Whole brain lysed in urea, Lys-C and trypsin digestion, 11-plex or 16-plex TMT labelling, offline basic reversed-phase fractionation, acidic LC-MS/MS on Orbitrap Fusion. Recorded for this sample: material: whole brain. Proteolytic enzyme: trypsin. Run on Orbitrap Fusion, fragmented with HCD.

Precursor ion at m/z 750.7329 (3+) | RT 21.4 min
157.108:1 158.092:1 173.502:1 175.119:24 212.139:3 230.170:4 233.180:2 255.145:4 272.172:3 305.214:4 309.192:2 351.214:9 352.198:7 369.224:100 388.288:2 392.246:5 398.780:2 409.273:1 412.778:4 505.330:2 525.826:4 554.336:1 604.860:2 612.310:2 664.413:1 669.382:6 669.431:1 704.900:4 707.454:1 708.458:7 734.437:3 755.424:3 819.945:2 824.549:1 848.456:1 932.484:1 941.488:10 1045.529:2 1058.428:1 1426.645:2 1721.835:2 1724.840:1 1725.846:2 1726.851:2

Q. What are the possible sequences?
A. [+304.2071]-SK[+304.2071]PEGTEATEGADPPR (0.99)

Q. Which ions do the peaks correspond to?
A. 369.224 = y3; 175.119 = y1; 941.488 = b13^2; 351.214 = y3-18; 352.198 = y3-17; 669.382 = b7^2; 392.246 = b1; 412.778 = b2^2; 704.900 = b8^2; 305.214 = cleaved tag; 525.826 = b4^2; 255.145 = y2-17; 755.424 = b9^2; 272.172 = y2; 1426.645 = y14; 819.945 = b10^2; 612.310 = y6; 604.860 = b6^2; 848.456 = b11^2; 932.484 = b13-18^2; 158.092 = y1-17; 824.549 = b2; 554.336 = b5^2; 157.108 = y1-18

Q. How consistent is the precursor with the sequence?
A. Computed m/z 750.7334, giving -0.7 ppm error.